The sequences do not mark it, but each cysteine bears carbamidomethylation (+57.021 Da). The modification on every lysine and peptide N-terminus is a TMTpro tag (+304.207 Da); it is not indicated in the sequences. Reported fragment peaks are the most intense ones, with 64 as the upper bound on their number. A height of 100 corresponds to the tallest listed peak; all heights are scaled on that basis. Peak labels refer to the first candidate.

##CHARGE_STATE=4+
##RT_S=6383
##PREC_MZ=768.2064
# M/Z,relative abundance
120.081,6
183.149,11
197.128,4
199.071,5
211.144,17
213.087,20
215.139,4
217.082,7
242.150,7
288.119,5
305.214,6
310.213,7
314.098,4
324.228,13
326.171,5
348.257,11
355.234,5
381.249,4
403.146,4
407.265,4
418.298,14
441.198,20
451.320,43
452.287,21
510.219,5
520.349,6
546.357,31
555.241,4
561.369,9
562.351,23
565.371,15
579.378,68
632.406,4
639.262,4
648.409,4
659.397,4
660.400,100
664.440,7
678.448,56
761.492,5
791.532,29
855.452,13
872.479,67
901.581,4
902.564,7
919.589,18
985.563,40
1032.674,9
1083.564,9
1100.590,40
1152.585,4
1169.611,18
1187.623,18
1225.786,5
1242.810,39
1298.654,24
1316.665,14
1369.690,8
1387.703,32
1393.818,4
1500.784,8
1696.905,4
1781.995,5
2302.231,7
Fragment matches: int. LP-CO = 183.15, int. LT-H2O = 197.13, int. SE-H2O = 199.07, int. LP = 211.14, int. PD = 213.09, int. LT = 215.14, int. SE = 217.08, int. LQ = 242.15, int. SEA = 288.12, tag ion = 305.21, int. LPL = 324.23, int. PDL = 326.17, int. LLQ = 355.23, int. DSEA = 403.15, b1+ = 418.30, int. PDLD = 441.20, y1+ = 451.32, int. PLLQ = 452.29, b2+ = 546.36, y2-H2O+ = 561.37, y2-NH3+ = 562.35, int. PLLQL = 565.37, y2+ = 579.38, a3+ = 632.41, b3+ = 660.40, int. PLLQLV = 664.44, y3+ = 678.45, y4+ = 791.53, b5-NH3+ = 855.45, b5+ = 872.48, y5-NH3+ = 902.56, y5+ = 919.59, b6+ = 985.56, y6+ = 1032.67, b7-NH3+ = 1083.56, b7+ = 1100.59, b8-H2O+ = 1169.61, b8+ = 1187.62, y8-NH3+ = 1225.79, y8+ = 1242.81, b9-H2O+ = 1298.65, b9+ = 1316.67, b10-H2O+ = 1369.69, b10+ = 1387.70, b11+ = 1500.78, b13-H2O+ = 1696.91
Call: LQNPDLDSEALLTLPLLQLVQK 99%
Error: -0.6 ppm; Bonds covered: 17 of 21; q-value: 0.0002; Protein: Fatty-acid amide hydrolase 1 (Faah, P97612); Position in protein: 64-85; Measured neutral mass: 3068.796 Da; Order not shown by the fragments: P4-D5, L12-L14, P15-L16

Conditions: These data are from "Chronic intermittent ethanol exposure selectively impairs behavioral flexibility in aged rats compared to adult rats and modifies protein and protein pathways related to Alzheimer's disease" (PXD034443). Source species: Rattus norvegicus. Recorded for this sample: material: hippocampus; time: aged (70 weeks old at start); tmt mix: ethanol gavage and water gavage rats; fraction: 16. Protease used: trypsin. Analysis was carried out on Q Exactive HF.